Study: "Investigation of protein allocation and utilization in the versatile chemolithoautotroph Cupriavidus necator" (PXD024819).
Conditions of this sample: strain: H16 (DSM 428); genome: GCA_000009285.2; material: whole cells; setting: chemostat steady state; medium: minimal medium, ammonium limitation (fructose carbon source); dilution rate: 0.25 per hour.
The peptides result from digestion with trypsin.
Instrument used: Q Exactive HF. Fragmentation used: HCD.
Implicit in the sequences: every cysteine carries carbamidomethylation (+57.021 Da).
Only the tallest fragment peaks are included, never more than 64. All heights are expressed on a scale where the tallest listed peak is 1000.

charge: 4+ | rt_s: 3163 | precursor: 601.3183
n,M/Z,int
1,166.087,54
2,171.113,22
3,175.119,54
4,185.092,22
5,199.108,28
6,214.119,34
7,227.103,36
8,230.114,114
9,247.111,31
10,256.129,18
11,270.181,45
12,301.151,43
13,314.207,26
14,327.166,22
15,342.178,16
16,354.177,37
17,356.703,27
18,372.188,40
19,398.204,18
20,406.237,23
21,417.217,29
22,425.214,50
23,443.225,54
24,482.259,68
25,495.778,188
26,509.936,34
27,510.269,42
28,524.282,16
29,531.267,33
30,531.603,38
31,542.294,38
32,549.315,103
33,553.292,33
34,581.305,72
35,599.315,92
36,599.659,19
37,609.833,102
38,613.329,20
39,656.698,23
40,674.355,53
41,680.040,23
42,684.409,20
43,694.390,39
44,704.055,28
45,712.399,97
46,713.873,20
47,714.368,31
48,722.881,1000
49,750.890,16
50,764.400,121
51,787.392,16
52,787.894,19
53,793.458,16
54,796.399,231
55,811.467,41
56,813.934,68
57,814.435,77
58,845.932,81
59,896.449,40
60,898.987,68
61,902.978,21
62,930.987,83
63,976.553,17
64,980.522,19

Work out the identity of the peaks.
175.119 -> y1 +R; 549.315 -> y5; 495.778 -> y9^2; 553.292 -> y10^2 +D; 609.833 -> y11^2 +L; 674.355 -> y12^2 +E; 722.881 -> y13^2 +P; 482.259 -> y13^3; 796.399 -> y14^2 +M(ox); 531.267 -> y14^3; 845.932 -> y15^2 +V; 930.987 -> y17^2 +GL; 980.522 -> y18^2 +V; 230.114 -> b3 +TGA; 301.151 -> b4 +A; 372.188 -> b5 +A; 443.225 -> b6 +A; 542.294 -> b7 +V; 599.315 -> b8 +G; 712.399 -> b9 +L; 811.467 -> b10 +V; 713.873 -> y13-H2O^2; 714.368 -> y13-NH3^2; 764.400 -> y14-CH4SO^2; 787.392 -> y14-H2O^2; 813.934 -> y15-CH4SO^2; 898.987 -> y17-CH4SO^2; 354.177 -> b5-H2O; 425.214 -> b6-H2O; 524.282 -> b7-H2O; 581.305 -> b8-H2O; 694.390 -> b9-H2O; 793.458 -> b10-H2O; 684.409 -> a9; 171.113 -> internal AV; 199.108 -> internal PE-CO; 214.119 -> internal AAA; 227.103 -> internal PE; 247.111 -> internal VM(ox); 270.181 -> internal VGL; 417.217 -> internal GLVM(ox); 531.603 -> y14^3 isotope; 787.894 -> y14-H2O^2 isotope; 814.435 -> y15-CH4SO^2 isotope

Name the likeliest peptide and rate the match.
TGAAAAVGLVM(ox)PELDGRLDGFAVR
Confidence: confident, 99%

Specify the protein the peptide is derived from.
Glyceraldehyde-3-phosphate dehydrogenase, chromosomal (cbbGC, P50321), residues 213 to 236 (not unique: other genes encoding it, 1).

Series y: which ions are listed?
y1, y5, y9, y10, y11, y12, y13, y14, y15, y17 and y18.